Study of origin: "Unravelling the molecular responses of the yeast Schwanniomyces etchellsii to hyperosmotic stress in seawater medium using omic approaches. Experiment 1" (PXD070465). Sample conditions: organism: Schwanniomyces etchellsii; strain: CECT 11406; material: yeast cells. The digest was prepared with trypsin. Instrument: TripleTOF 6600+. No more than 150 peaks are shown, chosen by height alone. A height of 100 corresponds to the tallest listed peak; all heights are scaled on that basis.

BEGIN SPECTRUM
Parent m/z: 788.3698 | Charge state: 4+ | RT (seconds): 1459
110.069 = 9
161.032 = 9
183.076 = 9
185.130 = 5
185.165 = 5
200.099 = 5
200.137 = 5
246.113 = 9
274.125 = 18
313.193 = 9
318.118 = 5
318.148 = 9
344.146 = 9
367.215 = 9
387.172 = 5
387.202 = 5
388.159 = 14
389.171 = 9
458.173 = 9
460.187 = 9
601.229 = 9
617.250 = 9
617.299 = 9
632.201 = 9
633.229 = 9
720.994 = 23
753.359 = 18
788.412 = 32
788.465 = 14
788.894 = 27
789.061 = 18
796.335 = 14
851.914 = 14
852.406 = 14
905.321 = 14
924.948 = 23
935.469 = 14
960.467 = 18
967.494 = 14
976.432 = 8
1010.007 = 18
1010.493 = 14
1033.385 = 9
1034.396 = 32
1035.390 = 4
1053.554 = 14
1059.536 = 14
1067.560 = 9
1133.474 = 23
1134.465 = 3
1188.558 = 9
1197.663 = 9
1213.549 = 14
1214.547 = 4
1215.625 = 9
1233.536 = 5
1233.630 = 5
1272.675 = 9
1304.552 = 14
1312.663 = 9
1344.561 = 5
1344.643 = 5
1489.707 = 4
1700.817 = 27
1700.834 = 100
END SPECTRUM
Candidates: {"C(+57.02)LLQDC(+57.02)DEVVAFPPGHVYDSDTDKLTR": 0.90}
Mods: carbamidomethylation on C1 and carbamidomethylation on C6
Formula: C135H208N36O47S2
Precursor mass error: +2.1 ppm
Bonds covered: 9 of 26
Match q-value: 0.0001
Order not shown by the fragments: C1-L2, Q4-E8, V10-F12, P13-H16, Y18-D19, S20-D21, T22-R27
Annotation:
110.069: Imm-H
274.125: b2
344.146: int DEV
367.215: y6++
387.202: b3
935.469: y8
1034.396: b8
1133.474: b9
1213.549: y10
1214.547: y10 M+1
1312.663: y11
1489.707: y13-NH3
1700.817: y15